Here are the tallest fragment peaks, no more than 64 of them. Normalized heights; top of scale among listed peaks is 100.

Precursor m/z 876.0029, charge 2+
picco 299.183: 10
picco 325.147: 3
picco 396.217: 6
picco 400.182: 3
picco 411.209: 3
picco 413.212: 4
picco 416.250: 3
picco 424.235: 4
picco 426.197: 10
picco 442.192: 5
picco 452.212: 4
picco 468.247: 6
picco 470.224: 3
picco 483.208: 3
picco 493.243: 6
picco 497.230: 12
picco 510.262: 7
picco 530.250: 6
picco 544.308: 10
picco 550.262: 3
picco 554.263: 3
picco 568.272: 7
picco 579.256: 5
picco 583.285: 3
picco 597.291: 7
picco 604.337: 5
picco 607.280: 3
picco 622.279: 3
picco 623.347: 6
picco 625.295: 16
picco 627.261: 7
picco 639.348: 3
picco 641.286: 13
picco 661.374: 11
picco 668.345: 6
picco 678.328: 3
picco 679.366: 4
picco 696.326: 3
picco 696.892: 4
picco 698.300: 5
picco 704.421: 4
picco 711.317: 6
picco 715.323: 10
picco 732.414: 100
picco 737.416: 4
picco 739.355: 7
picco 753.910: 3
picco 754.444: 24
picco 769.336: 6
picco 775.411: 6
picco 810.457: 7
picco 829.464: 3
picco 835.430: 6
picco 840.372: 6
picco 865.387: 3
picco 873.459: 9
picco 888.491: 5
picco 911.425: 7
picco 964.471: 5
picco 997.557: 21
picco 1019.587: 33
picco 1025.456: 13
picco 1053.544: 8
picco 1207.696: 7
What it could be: {"RAAPPPAAPPAPLGAGNLL": "secure"}
Modified residues: none
Intensity explained: 46%
Cleavages seen: 10 of 18
Organism: Camelus dromedarius
Observed mass: 1749.991 Da
Fragment matches: b3 at 299.18, y4 at 416.25, y6 at 544.31, b7 at 661.37, b16 2+ at 696.89, a8 at 704.42, b8 at 732.41, y8-NH3 at 737.42, b17 2+ at 753.91, y8 at 754.44, b18 2+ at 810.46, b9 at 829.46, b11 at 997.56, y11 at 1019.59, b13 at 1207.70

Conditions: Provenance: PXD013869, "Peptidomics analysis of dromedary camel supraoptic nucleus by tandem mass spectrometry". Organism(s): Camelus dromedarius. Sample details: run type: fraction series; material: supraoptic nucleus; setting: winter; extract: aqueous 2,5-dihydroxybenzoic acid extract, C18 HPLC fraction. Protease treatment was omitted before the peptides were measured. The instrument in this experiment was impact HD.